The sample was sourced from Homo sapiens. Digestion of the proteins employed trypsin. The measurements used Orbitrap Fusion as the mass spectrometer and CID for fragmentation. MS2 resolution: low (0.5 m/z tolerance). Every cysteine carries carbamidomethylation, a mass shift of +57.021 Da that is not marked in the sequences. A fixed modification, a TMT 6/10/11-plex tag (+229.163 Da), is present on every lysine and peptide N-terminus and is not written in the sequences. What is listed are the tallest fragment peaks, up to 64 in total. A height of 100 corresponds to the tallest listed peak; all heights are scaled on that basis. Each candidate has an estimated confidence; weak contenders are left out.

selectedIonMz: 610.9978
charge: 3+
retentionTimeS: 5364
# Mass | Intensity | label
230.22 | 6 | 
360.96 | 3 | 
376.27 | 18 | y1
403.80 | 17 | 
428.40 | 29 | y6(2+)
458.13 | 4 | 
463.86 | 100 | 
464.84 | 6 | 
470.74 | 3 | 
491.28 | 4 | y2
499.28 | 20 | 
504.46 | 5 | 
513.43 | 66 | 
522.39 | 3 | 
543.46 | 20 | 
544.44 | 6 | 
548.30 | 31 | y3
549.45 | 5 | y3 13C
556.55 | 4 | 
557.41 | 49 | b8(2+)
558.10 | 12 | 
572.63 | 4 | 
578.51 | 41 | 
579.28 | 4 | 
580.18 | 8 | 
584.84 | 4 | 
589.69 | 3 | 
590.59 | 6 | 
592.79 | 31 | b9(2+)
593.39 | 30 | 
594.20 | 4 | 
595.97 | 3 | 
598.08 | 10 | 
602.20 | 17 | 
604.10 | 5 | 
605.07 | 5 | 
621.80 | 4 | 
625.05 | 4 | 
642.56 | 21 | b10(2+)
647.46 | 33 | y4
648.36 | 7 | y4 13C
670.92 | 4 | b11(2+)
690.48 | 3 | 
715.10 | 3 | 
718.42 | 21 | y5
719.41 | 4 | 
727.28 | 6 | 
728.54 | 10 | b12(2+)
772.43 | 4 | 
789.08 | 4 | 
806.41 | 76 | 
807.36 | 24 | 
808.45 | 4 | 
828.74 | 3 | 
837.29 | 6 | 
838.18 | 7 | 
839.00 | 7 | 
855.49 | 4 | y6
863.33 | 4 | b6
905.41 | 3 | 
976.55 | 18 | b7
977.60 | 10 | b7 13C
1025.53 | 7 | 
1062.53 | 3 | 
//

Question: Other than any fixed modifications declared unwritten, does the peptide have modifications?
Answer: No, there is none to report.

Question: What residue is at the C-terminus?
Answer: K, that is, lysine.

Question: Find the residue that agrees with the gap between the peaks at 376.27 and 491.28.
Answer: The gap is 115.01, which matches aspartate (D), residue mass 115.03.

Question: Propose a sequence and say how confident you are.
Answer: LDSSACLHAVGDK [very strong, 99%]